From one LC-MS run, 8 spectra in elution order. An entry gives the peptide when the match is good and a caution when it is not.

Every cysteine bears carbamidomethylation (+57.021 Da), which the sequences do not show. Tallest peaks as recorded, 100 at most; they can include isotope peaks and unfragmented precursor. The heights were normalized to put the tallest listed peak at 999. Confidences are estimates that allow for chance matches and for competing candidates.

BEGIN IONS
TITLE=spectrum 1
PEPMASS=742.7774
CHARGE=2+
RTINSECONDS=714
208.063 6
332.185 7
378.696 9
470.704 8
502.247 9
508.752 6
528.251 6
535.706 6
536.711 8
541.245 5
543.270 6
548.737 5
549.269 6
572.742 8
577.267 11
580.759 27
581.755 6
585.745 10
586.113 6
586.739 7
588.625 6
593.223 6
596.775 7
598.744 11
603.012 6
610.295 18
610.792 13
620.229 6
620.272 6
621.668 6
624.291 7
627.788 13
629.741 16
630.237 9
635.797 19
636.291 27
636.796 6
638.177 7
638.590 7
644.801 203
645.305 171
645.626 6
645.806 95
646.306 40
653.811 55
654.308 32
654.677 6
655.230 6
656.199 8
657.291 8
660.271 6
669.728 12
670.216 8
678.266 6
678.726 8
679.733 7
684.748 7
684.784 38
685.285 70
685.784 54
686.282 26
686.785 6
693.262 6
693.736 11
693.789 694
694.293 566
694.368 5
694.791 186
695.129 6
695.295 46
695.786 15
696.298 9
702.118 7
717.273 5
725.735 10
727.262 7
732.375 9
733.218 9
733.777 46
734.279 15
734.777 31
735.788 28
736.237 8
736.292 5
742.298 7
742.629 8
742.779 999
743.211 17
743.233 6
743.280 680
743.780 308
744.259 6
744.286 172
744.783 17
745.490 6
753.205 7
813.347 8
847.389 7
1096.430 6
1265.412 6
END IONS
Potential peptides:
- S(ph)FS(ph)RDRDEAGGK (90%)
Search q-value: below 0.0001; Order not fixed by the main ion series: S1-F2, R6-G11
Peak labels: 502.25 (y9++), 585.75 (y10++), 610.30 (y11-H3PO4++), 610.79 (y11-H3PO4++ isotope), 638.18 (b4), 655.23 (b5-H3PO4), 669.73 (b11++), 693.79 (prec-H3PO4++), 694.29 (prec-H3PO4++ isotope), 694.79 (prec-H3PO4++ 2nd isotope), 695.30 (prec-H3PO4++ 3rd isotope), 732.38 (y7), 733.78 (prec-H2O++), 734.28 (prec-H2O++ isotope), 742.78 (prec++), 743.28 (prec++ isotope), 743.78 (prec++ 2nd isotope), 744.29 (prec++ 3rd isotope), 753.21 (b5), 847.39 (y8)

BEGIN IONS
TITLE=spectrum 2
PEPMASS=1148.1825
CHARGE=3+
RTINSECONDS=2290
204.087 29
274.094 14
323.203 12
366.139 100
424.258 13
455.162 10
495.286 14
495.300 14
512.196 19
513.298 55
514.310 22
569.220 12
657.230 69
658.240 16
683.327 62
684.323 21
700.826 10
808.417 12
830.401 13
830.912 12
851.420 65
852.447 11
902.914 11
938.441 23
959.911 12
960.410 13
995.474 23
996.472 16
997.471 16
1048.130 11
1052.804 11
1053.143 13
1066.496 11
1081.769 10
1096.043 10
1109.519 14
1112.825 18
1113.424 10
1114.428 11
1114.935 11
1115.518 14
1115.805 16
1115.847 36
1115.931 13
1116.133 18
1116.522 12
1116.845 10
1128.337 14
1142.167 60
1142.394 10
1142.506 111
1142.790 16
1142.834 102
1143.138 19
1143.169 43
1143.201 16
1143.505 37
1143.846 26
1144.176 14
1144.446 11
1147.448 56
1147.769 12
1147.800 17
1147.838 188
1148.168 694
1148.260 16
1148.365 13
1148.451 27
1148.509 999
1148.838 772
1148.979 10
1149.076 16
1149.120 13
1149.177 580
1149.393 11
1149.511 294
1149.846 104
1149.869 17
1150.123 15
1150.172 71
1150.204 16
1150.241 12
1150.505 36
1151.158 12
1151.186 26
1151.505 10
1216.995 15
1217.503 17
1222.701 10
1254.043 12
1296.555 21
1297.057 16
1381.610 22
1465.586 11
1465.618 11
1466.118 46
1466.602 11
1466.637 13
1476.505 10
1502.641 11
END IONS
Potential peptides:
- QVLTAPGSAGQPRS(ph)EDEDSLEEAGSPAPGPCPR (75%)
- QVLTAPGSAGQPRSEDEDS(ph)LEEAGSPAPGPCPR (10%)
Same sequence; the site is what is uncertain.
Peak labels (first sequence): 323.20 (b3-H2O), 424.26 (b4-H2O), 495.29 (b5-H2O), 513.30 (b5), 683.33 (y6), 808.42 (b9-NH3), 851.42 (y8), 938.44 (y9), 959.91 (b18++), 960.41 (b18++ isotope), 995.47 (y10), 996.47 (y10 isotope), 997.47 (y10 2nd isotope), 1066.50 (y11), 1115.52 (prec-H3PO4+++), 1115.85 (prec-H3PO4+++ isotope), 1142.17 (prec-H2O+++), 1142.51 (prec-H2O+++ isotope), 1142.83 (prec-H2O+++ 2nd isotope), 1143.17 (prec-H2O+++ 3rd isotope), 1148.17 (prec+++), 1217.00 (y22++), 1217.50 (y22++ isotope), 1296.56 (b25++), 1297.06 (b25++ isotope), 1465.62 (y28++), 1502.64 (y30-H3PO4++)

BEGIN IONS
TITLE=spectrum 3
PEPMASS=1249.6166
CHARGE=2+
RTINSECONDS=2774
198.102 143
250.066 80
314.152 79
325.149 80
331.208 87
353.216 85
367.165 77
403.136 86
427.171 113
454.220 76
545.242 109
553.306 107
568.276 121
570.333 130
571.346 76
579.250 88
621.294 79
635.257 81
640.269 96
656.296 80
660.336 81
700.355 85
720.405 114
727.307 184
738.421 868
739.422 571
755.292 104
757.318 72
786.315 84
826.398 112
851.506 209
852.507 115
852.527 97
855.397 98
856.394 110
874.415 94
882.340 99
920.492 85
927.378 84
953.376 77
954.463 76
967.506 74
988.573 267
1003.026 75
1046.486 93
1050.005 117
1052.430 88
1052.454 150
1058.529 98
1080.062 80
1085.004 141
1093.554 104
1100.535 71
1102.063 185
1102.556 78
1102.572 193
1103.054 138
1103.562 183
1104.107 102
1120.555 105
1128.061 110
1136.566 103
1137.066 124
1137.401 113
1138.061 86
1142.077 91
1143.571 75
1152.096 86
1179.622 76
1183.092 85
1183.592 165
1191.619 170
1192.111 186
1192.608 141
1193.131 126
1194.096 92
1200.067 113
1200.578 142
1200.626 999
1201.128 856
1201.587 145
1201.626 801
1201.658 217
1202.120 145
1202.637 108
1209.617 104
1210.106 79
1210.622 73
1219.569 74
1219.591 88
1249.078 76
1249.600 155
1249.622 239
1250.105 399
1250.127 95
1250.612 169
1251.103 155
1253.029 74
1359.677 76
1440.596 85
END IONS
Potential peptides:
- KS(ph)PTMEQAVQTASAHLPAPAAVGR (98%)
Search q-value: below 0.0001; Order not fixed by the main ion series: K1-S2, P3-T4, M5-Q7, Q10-A14, P17-A18, P19-A21, V22-R24
Peak labels: 331.21 (y3), 553.31 (y6-NH3), 570.33 (y6), 656.30 (b6-H3PO4), 738.42 (y8), 739.42 (y8 isotope), 851.51 (y9), 852.51 (y9 isotope), 855.40 (b8-H3PO4), 882.34 (b7), 953.38 (b8), 954.46 (b9-H3PO4), 988.57 (y10), 1003.03 (y20++), 1052.45 (b9), 1093.55 (y22-NH3++), 1102.06 (y22++), 1102.56 (y22++ isotope), 1102.57 (y22++ isotope), 1103.05 (y22++ 2nd isotope), 1103.56 (y22++ 3rd isotope), 1136.57 (y23-H3PO4++), 1137.07 (y23-H3PO4++ isotope), 1183.59 (b11-H3PO4), 1200.63 (prec-H3PO4++), 1201.13 (prec-H3PO4++ isotope), 1201.63 (prec-H3PO4++ 2nd isotope), 1202.12 (prec-H3PO4++ 3rd isotope)

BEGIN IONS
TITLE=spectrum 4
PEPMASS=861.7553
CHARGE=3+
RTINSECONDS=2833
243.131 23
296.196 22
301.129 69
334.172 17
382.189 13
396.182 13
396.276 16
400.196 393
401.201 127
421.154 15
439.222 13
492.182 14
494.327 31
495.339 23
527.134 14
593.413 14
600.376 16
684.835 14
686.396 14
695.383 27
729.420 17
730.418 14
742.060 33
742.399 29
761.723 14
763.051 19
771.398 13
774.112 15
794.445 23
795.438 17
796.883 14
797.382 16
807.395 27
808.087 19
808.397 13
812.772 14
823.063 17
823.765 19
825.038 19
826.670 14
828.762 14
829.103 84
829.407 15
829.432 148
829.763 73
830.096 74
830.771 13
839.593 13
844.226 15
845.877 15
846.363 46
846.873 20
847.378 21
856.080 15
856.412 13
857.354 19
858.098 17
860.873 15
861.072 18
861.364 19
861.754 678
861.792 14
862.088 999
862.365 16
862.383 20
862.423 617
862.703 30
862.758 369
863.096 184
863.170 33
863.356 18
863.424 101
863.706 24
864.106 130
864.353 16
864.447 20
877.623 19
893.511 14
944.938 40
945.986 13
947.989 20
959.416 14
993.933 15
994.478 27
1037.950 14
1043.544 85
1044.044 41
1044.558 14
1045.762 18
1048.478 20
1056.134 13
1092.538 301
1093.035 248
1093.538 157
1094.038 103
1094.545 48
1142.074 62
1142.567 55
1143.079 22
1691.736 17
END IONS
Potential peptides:
- YHVPVVVVPEGSAS(ph)DTHEQAILR (75%)
- YHVPVVVVPEGS(ph)ASDTHEQAILR (20%)
Same sequence; the site is what is uncertain.
Peak labels (first sequence): 296.20 (int VPV), 301.13 (b2), 382.19 (b3-H2O), 400.20 (b3), 401.20 (b3 isotope), 600.38 (y5), 695.38 (b6), 729.42 (y6), 730.42 (y6 isotope), 794.45 (b7), 796.88 (y15-H3PO4++), 797.38 (y15-H3PO4++ isotope), 807.40 (y22+++), 829.10 (prec-H3PO4+++), 829.43 (prec-H3PO4+++ isotope), 829.76 (prec-H3PO4+++ 2nd isotope), 830.10 (prec-H3PO4+++ 3rd isotope), 845.88 (y15++), 856.08 (prec-NH3+++), 856.41 (prec-NH3+++ isotope), 861.75 (prec+++), 862.09 (prec+++ isotope), 862.42 (prec+++ 2nd isotope), 862.76 (prec+++ 3rd isotope), 893.51 (b8), 944.94 (y17++), 994.48 (y18++), 1043.54 (y20-H3PO4++), 1044.04 (y20-H3PO4++ isotope), 1092.54 (y20++), 1093.04 (y20++ isotope), 1093.54 (y20++ 2nd isotope), 1094.04 (y20++ 3rd isotope), 1142.07 (y21++), 1142.57 (y21++ isotope)

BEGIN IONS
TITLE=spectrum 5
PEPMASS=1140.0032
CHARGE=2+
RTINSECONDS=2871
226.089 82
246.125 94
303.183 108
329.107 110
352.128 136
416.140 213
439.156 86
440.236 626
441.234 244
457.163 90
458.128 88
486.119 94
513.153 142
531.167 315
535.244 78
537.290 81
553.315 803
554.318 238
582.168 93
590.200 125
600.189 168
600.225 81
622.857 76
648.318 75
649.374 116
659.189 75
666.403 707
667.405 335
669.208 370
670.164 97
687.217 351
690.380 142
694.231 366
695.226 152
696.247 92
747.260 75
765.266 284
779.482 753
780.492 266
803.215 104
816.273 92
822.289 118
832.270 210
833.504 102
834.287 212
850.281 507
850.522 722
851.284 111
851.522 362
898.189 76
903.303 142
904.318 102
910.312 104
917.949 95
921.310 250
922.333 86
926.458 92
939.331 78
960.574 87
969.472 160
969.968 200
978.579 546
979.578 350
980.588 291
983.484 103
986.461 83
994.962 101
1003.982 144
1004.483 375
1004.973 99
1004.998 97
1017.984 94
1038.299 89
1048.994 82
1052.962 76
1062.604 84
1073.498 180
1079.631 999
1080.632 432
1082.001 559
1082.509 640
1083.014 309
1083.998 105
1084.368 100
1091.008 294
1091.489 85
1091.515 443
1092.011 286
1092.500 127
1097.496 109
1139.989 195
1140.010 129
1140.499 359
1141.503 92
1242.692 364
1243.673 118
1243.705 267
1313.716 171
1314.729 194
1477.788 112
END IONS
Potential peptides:
- SSS(ph)SGSDDYAYTQALLLHQR (80%)
- S(ph)SSSGSDDYAYTQALLLHQR (10%)
Same sequence; the site is what is uncertain.
Peak labels (first sequence): 303.18 (y2), 440.24 (y3), 458.13 (a5), 486.12 (b5), 553.32 (y4), 554.32 (y4 isotope), 590.20 (b7-H3PO4), 649.37 (y5-NH3), 666.40 (y5), 667.41 (y5 isotope), 670.16 (b7-H2O), 779.48 (y6), 780.49 (y6 isotope), 803.22 (b8), 833.50 (y7-NH3), 850.52 (y7), 851.52 (y7 isotope), 939.33 (b10-H3PO4), 969.47 (y17++), 969.97 (y17++ isotope), 978.58 (y8), 979.58 (y8 isotope), 980.59 (y8 2nd isotope), 1003.98 (y18-H3PO4++), 1052.96 (b19++), 1062.60 (y9-NH3), 1079.63 (y9), 1080.63 (y9 isotope), 1091.01 (prec-H3PO4++), 1091.52 (prec-H3PO4++ isotope), 1092.01 (prec-H3PO4++ 2nd isotope), 1242.69 (y10), 1243.71 (y10 isotope), 1313.72 (y11), 1314.73 (y11 isotope)

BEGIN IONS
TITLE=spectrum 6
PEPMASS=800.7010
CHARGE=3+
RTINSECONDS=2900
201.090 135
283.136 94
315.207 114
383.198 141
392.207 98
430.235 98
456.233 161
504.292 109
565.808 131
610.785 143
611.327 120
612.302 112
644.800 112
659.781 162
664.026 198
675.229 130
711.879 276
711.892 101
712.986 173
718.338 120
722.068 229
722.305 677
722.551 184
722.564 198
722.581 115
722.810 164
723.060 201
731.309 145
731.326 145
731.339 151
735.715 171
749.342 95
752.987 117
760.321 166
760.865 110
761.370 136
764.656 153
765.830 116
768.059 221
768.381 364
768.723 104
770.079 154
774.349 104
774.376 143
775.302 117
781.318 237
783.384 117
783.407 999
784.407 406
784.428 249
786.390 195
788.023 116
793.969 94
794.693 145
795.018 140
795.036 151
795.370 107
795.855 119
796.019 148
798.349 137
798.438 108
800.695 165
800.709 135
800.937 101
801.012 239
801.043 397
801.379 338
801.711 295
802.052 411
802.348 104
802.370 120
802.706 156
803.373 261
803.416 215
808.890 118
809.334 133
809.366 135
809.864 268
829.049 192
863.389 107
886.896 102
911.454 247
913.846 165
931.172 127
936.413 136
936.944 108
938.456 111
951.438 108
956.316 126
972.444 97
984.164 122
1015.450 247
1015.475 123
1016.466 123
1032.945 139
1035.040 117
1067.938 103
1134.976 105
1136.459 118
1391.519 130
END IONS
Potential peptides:
- AEVASALRS(ph)FS(ph)PLQPGQAPTGR (70%)
- AEVAS(ph)ALRSFS(ph)PLQPGQAPTGR (20%)
Same sequence; the site is what is uncertain.
Peak labels (first sequence): 201.09 (b2), 283.14 (int QPG), 383.20 (y8-H2O++), 392.21 (y8++), 430.24 (y4), 456.23 (y9++), 611.33 (y6-H2O), 612.30 (y6-NH3), 644.80 (y12++), 718.34 (y13++), 768.06 (prec-H3PO4+++), 783.41 (y8), 784.41 (y8 isotope), 794.69 (prec-H2O+++), 795.02 (prec-NH3+++), 798.44 (b8), 808.89 (b15-H3PO4++), 809.37 (b14++), 911.45 (y9), 936.41 (y16++), 936.94 (b18-H3PO4++), 1015.48 (y18++)

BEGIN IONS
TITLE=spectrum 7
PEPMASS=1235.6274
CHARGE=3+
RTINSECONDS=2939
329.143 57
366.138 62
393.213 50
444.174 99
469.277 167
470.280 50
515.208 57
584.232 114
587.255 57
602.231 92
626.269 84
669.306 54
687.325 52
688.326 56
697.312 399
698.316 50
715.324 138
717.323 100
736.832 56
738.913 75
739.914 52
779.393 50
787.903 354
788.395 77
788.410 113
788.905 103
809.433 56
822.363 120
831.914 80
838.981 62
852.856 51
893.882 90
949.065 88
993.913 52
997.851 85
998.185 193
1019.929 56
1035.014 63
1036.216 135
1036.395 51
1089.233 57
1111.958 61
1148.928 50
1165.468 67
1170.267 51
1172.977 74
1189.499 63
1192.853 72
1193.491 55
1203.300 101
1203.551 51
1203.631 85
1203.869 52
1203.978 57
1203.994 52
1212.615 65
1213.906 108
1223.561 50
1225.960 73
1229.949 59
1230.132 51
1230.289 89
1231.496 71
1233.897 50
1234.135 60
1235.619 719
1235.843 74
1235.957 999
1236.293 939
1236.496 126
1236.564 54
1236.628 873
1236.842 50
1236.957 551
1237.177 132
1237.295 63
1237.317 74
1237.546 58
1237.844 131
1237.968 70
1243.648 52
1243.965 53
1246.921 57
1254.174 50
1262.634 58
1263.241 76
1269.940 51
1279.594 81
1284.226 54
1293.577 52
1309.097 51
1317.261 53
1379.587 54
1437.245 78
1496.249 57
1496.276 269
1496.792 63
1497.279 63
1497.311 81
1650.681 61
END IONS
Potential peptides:
- AEQDASIPPGTHEALLQTALSPPPPPTRPVS(ph)PPQK (85%)
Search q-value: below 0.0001; Order not fixed by the main ion series: A1-Q3, P8-S21, P22-R28, P29-S31, P32-K35
Peak labels: 329.14 (b3), 393.21 (int PPPT), 444.17 (b4), 469.28 (y4), 470.28 (y4 isotope), 515.21 (b5), 584.23 (b6-H2O), 602.23 (b6), 687.33 (a7), 697.31 (b7-H2O), 698.32 (b7-H2O isotope), 715.32 (b7), 717.32 (y6-H2O), 738.91 (y14-H3PO4++), 779.39 (y14-NH3++), 787.90 (y14++), 788.41 (y14++ isotope), 788.91 (y14++ 2nd isotope), 838.98 (y16-H3PO4++), 1229.95 (prec-NH3+++), 1230.29 (prec-NH3+++ isotope), 1235.62 (prec+++), 1235.96 (prec+++ isotope), 1236.29 (prec+++ 2nd isotope), 1236.63 (prec+++ 3rd isotope), 1437.25 (b28++)

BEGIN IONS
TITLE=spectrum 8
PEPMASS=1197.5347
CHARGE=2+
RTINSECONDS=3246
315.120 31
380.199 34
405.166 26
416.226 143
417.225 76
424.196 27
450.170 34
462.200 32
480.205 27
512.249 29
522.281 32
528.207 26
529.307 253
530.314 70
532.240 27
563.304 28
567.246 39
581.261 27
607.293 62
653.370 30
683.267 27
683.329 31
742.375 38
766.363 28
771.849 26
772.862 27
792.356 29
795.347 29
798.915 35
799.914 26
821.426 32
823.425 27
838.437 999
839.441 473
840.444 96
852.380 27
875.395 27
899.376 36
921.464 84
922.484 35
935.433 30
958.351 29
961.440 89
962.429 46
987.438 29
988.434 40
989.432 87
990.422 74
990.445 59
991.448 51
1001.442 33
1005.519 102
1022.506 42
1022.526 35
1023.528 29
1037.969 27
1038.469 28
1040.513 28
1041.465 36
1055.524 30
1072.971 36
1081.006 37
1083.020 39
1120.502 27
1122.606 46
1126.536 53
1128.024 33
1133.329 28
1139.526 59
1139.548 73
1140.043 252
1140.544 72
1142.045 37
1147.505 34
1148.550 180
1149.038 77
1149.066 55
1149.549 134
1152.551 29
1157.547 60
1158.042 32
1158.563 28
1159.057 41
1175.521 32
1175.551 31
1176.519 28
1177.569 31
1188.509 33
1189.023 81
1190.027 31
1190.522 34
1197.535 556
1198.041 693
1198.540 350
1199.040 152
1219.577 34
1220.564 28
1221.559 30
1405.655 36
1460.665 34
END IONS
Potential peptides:
- SFSTGSDLGHWVTT(ph)PPDIPGSR (95%)
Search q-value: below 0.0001; Order not fixed by the main ion series: S1-G5, D7-L8, T13-T14, P15-D17, P19-R22
Peak labels: 416.23 (y4), 417.23 (y4 isotope), 462.20 (b5-H2O), 480.21 (b5), 529.31 (y5), 530.31 (y5 isotope), 567.25 (b6), 771.85 (y13++), 795.35 (b8), 821.43 (y8-NH3), 838.44 (y8), 839.44 (y8 isotope), 840.44 (y8 2nd isotope), 852.38 (b9), 921.46 (y9-H3PO4), 961.44 (a10), 989.43 (b10), 1001.44 (y9-H2O), 1022.53 (y10-H3PO4), 1023.53 (y10-H3PO4 isotope), 1120.50 (y10), 1148.55 (prec-H3PO4++), 1175.52 (b11), 1176.52 (b11 isotope), 1189.02 (prec-NH3++), 1197.54 (prec++), 1198.04 (prec++ isotope), 1198.54 (prec++ 2nd isotope), 1199.04 (prec++ 3rd isotope), 1219.58 (y11), 1405.66 (y12)

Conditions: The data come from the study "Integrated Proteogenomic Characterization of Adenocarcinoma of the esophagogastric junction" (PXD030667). Sample: Homo sapiens. Digest: trypsin. The data come from autoflex.